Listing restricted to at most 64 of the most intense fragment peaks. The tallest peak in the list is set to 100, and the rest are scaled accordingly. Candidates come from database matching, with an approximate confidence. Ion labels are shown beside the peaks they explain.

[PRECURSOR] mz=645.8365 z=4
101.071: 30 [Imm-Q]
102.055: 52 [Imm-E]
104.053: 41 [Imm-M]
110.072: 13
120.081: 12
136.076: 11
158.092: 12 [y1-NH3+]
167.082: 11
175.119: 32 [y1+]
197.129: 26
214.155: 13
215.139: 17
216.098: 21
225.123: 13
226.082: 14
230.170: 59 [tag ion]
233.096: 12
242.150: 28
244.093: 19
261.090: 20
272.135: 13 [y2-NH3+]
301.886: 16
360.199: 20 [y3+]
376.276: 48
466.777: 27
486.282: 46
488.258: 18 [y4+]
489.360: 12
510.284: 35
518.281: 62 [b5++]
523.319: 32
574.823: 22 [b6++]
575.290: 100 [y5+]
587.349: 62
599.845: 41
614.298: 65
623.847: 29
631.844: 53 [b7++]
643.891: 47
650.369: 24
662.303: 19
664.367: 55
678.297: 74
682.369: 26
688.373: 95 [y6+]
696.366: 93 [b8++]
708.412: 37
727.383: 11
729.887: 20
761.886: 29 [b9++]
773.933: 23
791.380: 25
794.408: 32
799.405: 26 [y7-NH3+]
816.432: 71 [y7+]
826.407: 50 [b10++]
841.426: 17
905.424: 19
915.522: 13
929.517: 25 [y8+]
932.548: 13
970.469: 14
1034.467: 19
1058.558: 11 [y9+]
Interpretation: [+229.1629]-K[+229.1629]M[+15.9949]EGDLNEMEIQLSQANR
Chance of being right: 99%
Matched intensity: 45% | Bond coverage: 12 of 17 | Precursor neutral mass: 2579.317 Da

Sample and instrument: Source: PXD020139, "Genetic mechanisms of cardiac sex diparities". Taxonomy: Mus musculus. Sample details: material: heart; mixed conditions: sexes and strains or genotypes in one TMT set; fraction: 3. Proteins were subjected to digestion with trypsin. Fragmentation was carried out by HCD, with Q Exactive HF as the instrument.